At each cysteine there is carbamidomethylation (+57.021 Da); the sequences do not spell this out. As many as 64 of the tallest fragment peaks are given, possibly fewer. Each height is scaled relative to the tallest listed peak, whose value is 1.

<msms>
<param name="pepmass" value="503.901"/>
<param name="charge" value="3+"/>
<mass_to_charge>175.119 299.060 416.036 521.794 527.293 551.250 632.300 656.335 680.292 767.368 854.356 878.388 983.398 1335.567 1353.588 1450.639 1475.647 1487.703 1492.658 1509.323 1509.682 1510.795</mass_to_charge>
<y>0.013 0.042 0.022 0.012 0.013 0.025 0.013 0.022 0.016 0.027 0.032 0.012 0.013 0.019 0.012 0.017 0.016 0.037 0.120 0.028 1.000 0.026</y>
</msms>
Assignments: 175.119 (y1), 632.300 (y5), 854.356 (y7), 983.398 (y8), 1353.588 (y11), 527.293 (b4), 656.335 (b5), 878.388 (b7), 1335.567 (b11), 1509.682 (parent)
Candidate sequences:
1. RQLEEAEEEAQR + a sodium ion in place of a proton (+21.982 Da) (site open): possible, 40%
Neutral mass: 1508.681 Da

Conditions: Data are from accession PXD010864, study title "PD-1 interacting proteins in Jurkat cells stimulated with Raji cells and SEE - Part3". Sample origin: Homo sapiens. Recorded for this sample: strain: Jurkat T cells with Raji B cells; material: cell lysate; extract: Strep-Tactin affinity purification of PD-1 complexes. The sample was digested using trypsin. Instrument for these spectra: Orbitrap Fusion Lumos. Charge deconvolution was applied to those fragments whose charge was readable.